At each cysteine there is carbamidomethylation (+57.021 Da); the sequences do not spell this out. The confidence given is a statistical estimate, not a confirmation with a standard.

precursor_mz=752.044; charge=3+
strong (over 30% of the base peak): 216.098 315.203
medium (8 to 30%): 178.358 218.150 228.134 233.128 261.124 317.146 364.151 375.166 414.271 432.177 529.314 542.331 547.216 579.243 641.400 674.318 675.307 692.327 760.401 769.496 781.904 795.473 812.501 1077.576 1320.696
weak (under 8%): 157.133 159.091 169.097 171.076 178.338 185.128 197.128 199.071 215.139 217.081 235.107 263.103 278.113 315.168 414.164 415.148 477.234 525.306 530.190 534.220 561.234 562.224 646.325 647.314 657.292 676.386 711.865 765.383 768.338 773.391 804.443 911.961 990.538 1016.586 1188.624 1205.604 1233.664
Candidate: TNTDFLPYNGDGFK(+43.01)VQVPAK [good]
Modified residues: carbamylation on K14
Monoisotopic mass: 2253.1066 Da
Backbone bonds with an ion: 13 of 19
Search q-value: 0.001
From protein: Oxygen-evolving enhancer protein 2-1, chloroplastic (PSBP1, Q42029)
Organism: Arabidopsis thaliana
Neutral mass: 2253.110 Da
Order not fixed by the main ion series: T1-N2, P7-N9, G10-D11, G12-F13, A19-K20
Interpreted peaks: 169.097 is internal PA, 197.128 is internal VP, 199.071 is b2-NH3, 216.098 is b2, 217.081 is internal TD, 218.150 is y2, 228.134 is internal VQ, 233.128 is internal PY-CO, 235.107 is internal DF-CO, 261.124 is internal PY, 263.103 is internal DF, 278.113 is internal YN, 315.203 is y3, 317.146 is b3, 364.151 is internal TDF, 375.166 is internal PYN, 414.164 is b4-H2O, 414.271 is y4, 415.148 is b4-NH3, 432.177 is b4, 477.234 is internal TDFL, 525.306 is y5-NH3, 542.331 is y5, 547.216 is internal PYNGD, 561.234 is b5-H2O, 579.243 is b5, 641.400 is y6, 674.318 is b6-H2O, 675.307 is b6-NH3, 692.327 is b6, 773.391 is y14-NH3^2+, 781.904 is y14^2+, 795.473 is y7-NH3, 812.501 is y7, 1016.586 is y9, 1188.624 is y11

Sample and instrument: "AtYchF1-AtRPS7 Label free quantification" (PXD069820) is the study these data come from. The sample was sourced from Arabidopsis thaliana. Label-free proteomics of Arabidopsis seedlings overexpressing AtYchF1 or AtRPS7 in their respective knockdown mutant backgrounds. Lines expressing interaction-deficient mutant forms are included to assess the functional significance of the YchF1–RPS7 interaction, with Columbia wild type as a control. Total protein from 11-day-old whole seedlings, chloroform-methanol precipitation, urea lysis, DTT/iodoacetamide, overnight tryptic digestion, C18 desalting; label-free LC-MS/MS on an Orbitrap Fusion Lumos. Conditions of this sample: material: whole seedlings; time: 11 days old. Digested with trypsin. The instrument was Orbitrap Fusion Lumos, and the fragmentation method was HCD.